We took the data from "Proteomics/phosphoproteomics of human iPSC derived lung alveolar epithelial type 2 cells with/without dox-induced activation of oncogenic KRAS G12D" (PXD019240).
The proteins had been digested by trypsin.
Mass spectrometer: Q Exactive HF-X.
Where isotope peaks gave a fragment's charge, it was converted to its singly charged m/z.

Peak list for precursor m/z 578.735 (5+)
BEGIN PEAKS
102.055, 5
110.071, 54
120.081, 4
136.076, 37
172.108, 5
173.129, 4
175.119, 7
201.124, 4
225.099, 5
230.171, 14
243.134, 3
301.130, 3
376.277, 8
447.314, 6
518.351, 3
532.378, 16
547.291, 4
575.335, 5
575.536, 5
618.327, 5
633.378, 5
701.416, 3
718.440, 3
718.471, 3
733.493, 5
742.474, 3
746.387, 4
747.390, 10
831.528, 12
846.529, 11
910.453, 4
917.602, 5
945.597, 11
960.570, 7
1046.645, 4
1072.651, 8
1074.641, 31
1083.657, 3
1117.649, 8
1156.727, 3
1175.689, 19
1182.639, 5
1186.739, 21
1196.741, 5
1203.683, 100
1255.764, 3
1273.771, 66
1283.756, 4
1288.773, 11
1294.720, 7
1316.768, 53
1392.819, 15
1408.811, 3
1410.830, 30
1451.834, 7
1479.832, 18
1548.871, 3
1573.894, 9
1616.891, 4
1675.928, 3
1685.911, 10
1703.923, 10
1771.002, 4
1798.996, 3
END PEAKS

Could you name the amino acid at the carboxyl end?
Arginine, written R.

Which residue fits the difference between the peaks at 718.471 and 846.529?
The residue mass of glutamine (Q) is 128.059, which matches the gap of 128.058.

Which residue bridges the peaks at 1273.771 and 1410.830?
Observed 137.059, residue mass 137.059, matched to histidine (H).

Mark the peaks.
y1 +R at 175.119, y2 +K[+229.1629] at 532.378, y4 +GE at 718.440, y5 +L at 831.528, y6 +E at 960.570, y8 +LL at 1186.739, y9 +S at 1273.771, y10 +H at 1410.830, y11 +Y at 1573.894, b2 +[+229.1629]-MK[+229.1629] at 718.471, b3 +Q at 846.529, b4 +V at 945.597, b5 +E at 1074.641, b6 +E at 1203.683, b7 +L at 1316.768, b8 +Y at 1479.832, b9 +H at 1616.891, b10 +S at 1703.923, y4-17 at 701.416, y9-18 at 1255.764, y10-18 at 1392.819, b10-18 at 1685.911, b11-18 at 1798.996, a4 at 917.602, a5 at 1046.645, a6 at 1175.689, a7 at 1288.773, a8 at 1451.834, a10 at 1675.928, p-17(5+) at 575.335, internal SL-28 at 173.129, internal SL at 201.124, internal HS at 225.099, internal EL at 243.134, internal YH at 301.130, Imm-E at 102.055, Imm-H at 110.071, Imm-Y at 136.076, whole tag at 230.171, p-17(5+) iso1 at 575.536

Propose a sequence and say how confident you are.
[+229.1629]-MK[+229.1629]QVEELYHSLLELGEK[+229.1629]R [0.99]

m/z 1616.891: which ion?
m/z: 1616.891 | Ion: b9 | Description: the first 9 residues (MKQVEELYH), charge 1+

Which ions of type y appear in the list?
y1, y2, y4, y5, y6, y8, y9, y10 and y11.

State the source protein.
Spectrin alpha chain, non-erythrocytic 1 (SPTAN1, Q13813), residues 1066 to 1083.